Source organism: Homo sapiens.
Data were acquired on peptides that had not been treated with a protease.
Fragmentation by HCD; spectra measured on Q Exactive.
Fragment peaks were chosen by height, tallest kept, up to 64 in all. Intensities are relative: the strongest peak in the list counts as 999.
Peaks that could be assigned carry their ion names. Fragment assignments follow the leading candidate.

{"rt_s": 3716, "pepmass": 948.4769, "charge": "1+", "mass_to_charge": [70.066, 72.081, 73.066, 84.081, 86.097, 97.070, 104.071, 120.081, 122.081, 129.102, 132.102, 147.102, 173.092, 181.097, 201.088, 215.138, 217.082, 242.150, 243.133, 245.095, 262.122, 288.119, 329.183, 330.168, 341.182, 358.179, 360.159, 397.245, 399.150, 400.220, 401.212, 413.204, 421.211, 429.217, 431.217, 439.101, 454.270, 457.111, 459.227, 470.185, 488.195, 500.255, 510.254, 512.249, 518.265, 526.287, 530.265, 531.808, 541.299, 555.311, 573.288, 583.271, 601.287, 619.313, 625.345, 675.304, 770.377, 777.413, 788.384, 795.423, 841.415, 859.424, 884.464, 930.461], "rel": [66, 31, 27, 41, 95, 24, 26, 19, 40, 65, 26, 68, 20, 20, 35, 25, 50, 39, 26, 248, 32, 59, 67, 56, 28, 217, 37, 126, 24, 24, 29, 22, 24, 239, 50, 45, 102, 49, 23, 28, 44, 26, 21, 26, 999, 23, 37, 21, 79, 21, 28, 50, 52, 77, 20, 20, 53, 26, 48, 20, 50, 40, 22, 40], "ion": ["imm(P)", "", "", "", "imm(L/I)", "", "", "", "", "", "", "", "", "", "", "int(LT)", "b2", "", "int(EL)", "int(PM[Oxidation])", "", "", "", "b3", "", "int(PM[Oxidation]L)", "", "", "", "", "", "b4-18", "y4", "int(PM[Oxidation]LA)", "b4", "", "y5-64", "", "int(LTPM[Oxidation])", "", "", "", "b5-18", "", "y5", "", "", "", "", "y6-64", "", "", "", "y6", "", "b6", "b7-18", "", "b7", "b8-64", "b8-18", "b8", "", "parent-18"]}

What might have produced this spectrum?
SELTPM[Oxidation]LAA
Confidence in the match: fairly confident

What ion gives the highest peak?
The ion observed at m/z 518.265 is y5. It represents the last 5 residues (PMLAA), charge 1+.